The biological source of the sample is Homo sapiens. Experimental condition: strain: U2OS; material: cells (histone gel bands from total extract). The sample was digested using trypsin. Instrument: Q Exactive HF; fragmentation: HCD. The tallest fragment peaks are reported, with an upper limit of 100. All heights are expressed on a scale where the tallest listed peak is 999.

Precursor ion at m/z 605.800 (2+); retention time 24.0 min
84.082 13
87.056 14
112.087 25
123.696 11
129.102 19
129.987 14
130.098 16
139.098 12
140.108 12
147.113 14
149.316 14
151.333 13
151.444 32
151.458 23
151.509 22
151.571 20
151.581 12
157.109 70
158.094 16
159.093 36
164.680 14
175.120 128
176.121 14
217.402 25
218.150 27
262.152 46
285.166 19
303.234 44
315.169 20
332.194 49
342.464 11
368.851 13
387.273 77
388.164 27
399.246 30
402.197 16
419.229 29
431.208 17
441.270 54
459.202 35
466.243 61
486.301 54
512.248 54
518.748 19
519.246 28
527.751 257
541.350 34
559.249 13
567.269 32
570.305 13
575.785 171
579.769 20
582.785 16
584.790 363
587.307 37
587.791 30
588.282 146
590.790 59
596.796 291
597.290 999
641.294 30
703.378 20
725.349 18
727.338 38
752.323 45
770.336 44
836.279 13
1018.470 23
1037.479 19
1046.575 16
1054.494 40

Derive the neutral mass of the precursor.
Mass (neutral) 1209.585 Da, computed as (m/z − 1.00728) × 2.

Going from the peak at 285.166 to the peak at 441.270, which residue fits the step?
A difference of 156.104 is observed; it matches arginine (R), residue mass 156.101.

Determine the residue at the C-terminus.
Arginine, R.

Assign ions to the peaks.
175.120 -> y1, 262.152 -> y2, 512.248 -> y4, 641.294 -> y5, 770.336 -> y6, 1054.494 -> y8, 527.751 -> y8^2, 285.166 -> b2, 441.270 -> b3, 518.748 -> b8^2, 157.109 -> y1-H2O, 158.094 -> y1-NH3, 752.323 -> y6-H2O, 1037.479 -> y8-NH3, 1018.470 -> b8-H2O, 596.796 -> precursor-H2O^2, 597.290 -> precursor-NH3^2, 112.087 -> imm(R-NH3)

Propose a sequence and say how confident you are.
RQREESYSR (confidence 99%)

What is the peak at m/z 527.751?
m/z 527.751, ion y8^2, the last 8 residues (QREESYSR), charge 2+.

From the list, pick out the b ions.
b2, b3 and b8.

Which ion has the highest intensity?
The peak at m/z 597.290 comes from precursor-NH3^2, that is, the whole peptide after loss of ammonia.